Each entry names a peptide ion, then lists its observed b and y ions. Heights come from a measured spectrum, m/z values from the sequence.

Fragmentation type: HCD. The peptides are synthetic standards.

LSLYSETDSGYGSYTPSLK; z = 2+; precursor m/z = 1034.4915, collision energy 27
147.113/40 [y1]; 201.123/150 [b2]; 260.197/60 [y2]
314.207/200 [b3]; 444.282/1000 [y4]; 477.271/90 [b4]
545.329/250 [y5]; 708.393/70 [y6]; 795.425/110 [y7]
852.446/520 [y8]; 909.420/100 [b8]; 1015.509/110 [y9]
1072.531/350 [y10]; 1159.563/370 [y11]; 1274.590/370 [y12]
1375.638/530 [y13]; 1504.680/260 [y14]; 1591.712/620 [y15]
1754.776/80 [y16]

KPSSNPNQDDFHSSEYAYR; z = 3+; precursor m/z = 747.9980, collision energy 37
157.097/80 [b3++]; 175.119/290 [y1]; 226.155/170 [b2]
338.182/90 [y2]; 409.219/120 [y3]; 506.728/130 [y8++]
514.262/120 [b5]; 572.283/260 [y4]; 580.262/40 [y9++]
684.302/40 [b12++]; 701.325/100 [y5]; 725.358/60 [b7]
727.818/30 [b13++]; 759.318/30 [y12++]; 788.357/400 [y6]
816.340/40 [y13++]; 864.866/160 [y14++]; 875.389/1000 [y7]
968.443/20 [b9]; 1012.448/380 [y8]; 1083.470/150 [b10]
1159.517/200 [y9]; 1230.539/80 [b11]; 1274.544/140 [y10]
1389.571/110 [y11]; 1517.629/60 [y12]; 1631.672/30 [y13]
1728.725/50 [y14]

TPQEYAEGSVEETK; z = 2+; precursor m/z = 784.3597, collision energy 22
147.113/130 [y1]; 199.108/130 [b2]; 248.160/300 [y2]
327.166/60 [b3]; 377.203/160 [y3]; 456.209/490 [b4]
506.246/180 [y4]; 605.314/50 [y5]; 619.272/360 [b5]
685.310/950 [y12++]; 690.309/280 [b6]; 692.346/130 [y6]
733.836/1000 [y13++]; 749.368/660 [y7]; 819.352/320 [b7]
876.373/40 [b8]; 878.410/560 [y8]; 949.447/630 [y9]
963.405/100 [b9]; 1062.474/100 [b10]; 1112.511/660 [y10]
1191.516/50 [b11]; 1241.553/310 [y11]; 1369.612/170 [y12]
1421.607/40 [b13]

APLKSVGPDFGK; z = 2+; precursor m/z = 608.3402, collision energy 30
147.113/140 [y1]; 169.097/480 [b2]; 282.181/190 [b3]
351.203/190 [y3]; 467.753/40 [y9++]; 497.308/20 [b5]
524.295/80 [y10++]; 572.822/780 [y11++]; 620.304/20 [y6]
719.372/20 [y7]; 934.499/1000 [y9]; 1047.583/470 [y10]
1069.568/40 [b11]; 1144.636/30 [y11]

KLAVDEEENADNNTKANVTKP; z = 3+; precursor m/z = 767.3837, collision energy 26
116.071/875 [y1]; 242.186/125 [b2]; 244.166/250 [y2]
412.292/250 [b4]; 527.319/250 [b5]; 543.799/375 [y10++]
758.374/250 [y14++]; 785.404/125 [b7]; 871.913/125 [b16++]
914.447/250 [b8]; 928.935/250 [b17++]; 978.469/625 [b18++]
994.464/125 [y18++]; 1028.490/250 [b9]; 1028.993/1000 [b19++]
1029.982/625 [y19++]; 1086.524/375 [y20++]; 1093.040/625 [b20++]
1099.527/125 [b10]; 1214.554/250 [b11]

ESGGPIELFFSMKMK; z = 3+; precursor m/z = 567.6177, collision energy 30
147.113/150 [y1]; 217.082/50 [b2]; 278.153/140 [y2]
312.664/60 [y5++]; 386.198/110 [y6++]; 406.248/120 [y3]
459.732/200 [y7++]; 516.274/210 [y8++]; 537.289/160 [y4]
541.262/20 [b6]; 580.796/510 [y9++]; 624.321/550 [y5]
637.338/340 [y10++]; 670.304/50 [b7]; 685.864/1000 [y11++]
714.375/280 [y12++]; 742.886/520 [y13++]; 771.389/650 [y6]
783.388/20 [b8]; 786.402/140 [y14++]; 918.458/610 [y7]
930.457/10 [b9]; 1031.542/280 [y8]; 1160.584/380 [y9]
1273.668/60 [y10]

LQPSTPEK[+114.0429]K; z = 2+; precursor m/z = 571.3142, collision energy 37
242.150/350 [b2]; 308.177/50 [y4++]; 389.251/420 [y2]
450.743/150 [y7++]; 518.293/50 [y3]; 615.346/1000 [y4]
716.394/280 [y5]; 803.426/260 [y6]; 900.479/970 [y7]

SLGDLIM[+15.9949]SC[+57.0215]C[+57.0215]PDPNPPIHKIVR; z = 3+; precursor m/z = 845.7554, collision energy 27
175.119/125 [y1]; 201.123/225 [b2]; 373.172/200 [b4]
480.311/925 [y8++]; 486.256/275 [b5]; 585.859/650 [y10++]
599.340/100 [b6]; 691.899/250 [y12++]; 771.914/175 [y13++]
851.929/150 [y14++]; 862.562/150 [y7]; 895.445/650 [y15++]
959.615/525 [y8]; 968.963/1000 [y16++]; 1025.505/475 [y17++]
1082.047/225 [y18++]; 1131.539/100 [b20++]; 1168.071/725 [y20++]
1170.711/575 [y10]; 1365.548/100 [b12]

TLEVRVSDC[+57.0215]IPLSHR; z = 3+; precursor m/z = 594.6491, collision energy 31
175.119/80 [y1]; 215.139/140 [b2]; 305.177/280 [y5++]
344.182/30 [b3]; 399.210/100 [y3]; 512.294/80 [y4]
530.758/40 [b9++]; 592.298/40 [y10++]; 609.347/1000 [y5]
670.349/20 [y11++]; 719.883/80 [y12++]; 722.431/20 [y6]
784.404/390 [y13++]; 840.946/40 [y14++]; 882.461/30 [y7]
900.479/100 [b8]; 1060.509/250 [b9]; 1173.593/90 [b10]

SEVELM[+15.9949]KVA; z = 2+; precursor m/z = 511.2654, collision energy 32
189.123/40 [y2]; 217.082/1000 [b2]; 316.150/130 [b3]
317.218/150 [y3]; 403.228/30 [y7++]; 417.207/30 [b7++]
445.193/60 [b4]; 464.254/90 [y4]; 558.277/40 [b5]
577.338/170 [y5]; 705.312/50 [b6]; 706.380/160 [y6]
805.449/140 [y7]; 833.407/20 [b7]

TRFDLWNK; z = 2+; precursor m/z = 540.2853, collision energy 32
147.113/444 [y1]; 258.156/83 [b2]; 261.156/667 [y2]
410.211/56 [b6++]; 447.235/111 [y3]; 520.251/1000 [b4]
560.319/139 [y4]; 633.336/917 [b5]; 819.415/722 [b6]
822.414/56 [y6]; 933.458/389 [b7]

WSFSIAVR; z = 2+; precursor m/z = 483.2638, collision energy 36
175.119/430 [y1]; 274.119/110 [b2]; 274.187/70 [y2]
345.224/330 [y3]; 458.309/230 [y4]; 545.341/770 [y5]
692.409/800 [y6]; 779.441/1000 [y7]